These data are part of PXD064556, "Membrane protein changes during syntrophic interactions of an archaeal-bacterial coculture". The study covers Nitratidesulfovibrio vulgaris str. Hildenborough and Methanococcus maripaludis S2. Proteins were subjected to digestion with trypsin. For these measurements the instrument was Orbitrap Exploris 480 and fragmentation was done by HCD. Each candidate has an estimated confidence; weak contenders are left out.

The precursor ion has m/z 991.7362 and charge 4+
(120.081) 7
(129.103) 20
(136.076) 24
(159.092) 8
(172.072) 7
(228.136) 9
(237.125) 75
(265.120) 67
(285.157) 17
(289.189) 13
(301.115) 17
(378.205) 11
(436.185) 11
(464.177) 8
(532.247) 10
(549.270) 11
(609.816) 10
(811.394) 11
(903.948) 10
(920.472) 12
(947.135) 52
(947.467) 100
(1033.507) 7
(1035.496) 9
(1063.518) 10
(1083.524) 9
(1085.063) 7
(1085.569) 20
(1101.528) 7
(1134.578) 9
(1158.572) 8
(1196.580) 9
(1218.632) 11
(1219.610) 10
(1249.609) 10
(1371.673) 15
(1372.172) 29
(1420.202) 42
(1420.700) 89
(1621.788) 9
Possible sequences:
1. TYINGIDANYPPFAYVDKDGKPAGFDVDSMNWIAAK, 0.90
PTMs: none | Error: +8.4 ppm | Bonds covered: 12 of 35 | Protein: Amino acid ABC transporter, periplasmic amino acid-binding protein (DVU_0386, Q72F29) | Residues: 27-62 | Neutral mass: 3962.916 Da | Order not shown by the fragments: T1-Y2, N4-G5, D7-Y10, P12-D19, G20-K21, P22-D26, S29-I33, A34-K36
Peak annotations:
(120.081) 7 [imm(F)]
(129.103) 20 [y1-H2O]
(136.076) 24 [imm(Y)]
(159.092) 8 [imm(W)]
(172.072) 7 [internal NG]
(228.136) 9 [internal IN]
(237.125) 75 [a2]
(265.120) 67 [b2]
(285.157) 17 [internal ING]
(289.189) 13 [y3]
(301.115) 17 [internal DAN]
(378.205) 11 [b3]
(436.185) 11 [?]
(464.177) 8 [?]
(532.247) 10 [b5-NH3]
(549.270) 11 [b5]
(609.816) 10 [?]
(811.394) 11 [y15^2]
(903.948) 10 [y17^2]
(920.472) 12 [y8]
(947.135) 52 [y26^3]
(947.467) 100 [y26^3 iso1]
(1033.507) 7 [?]
(1035.496) 9 [y9]
(1063.518) 10 [?]
(1083.524) 9 [?]
(1085.063) 7 [?]
(1085.569) 20 [?]
(1101.528) 7 [y30^3]
(1134.578) 9 [y10]
(1158.572) 8 [?]
(1196.580) 9 [?]
(1218.632) 11 [?]
(1219.610) 10 [?]
(1249.609) 10 [?]
(1371.673) 15 [y25^2]
(1372.172) 29 [y25^2 iso1]
(1420.202) 42 [y26^2]
(1420.700) 89 [y26^2 iso1]
(1621.788) 9 [y15]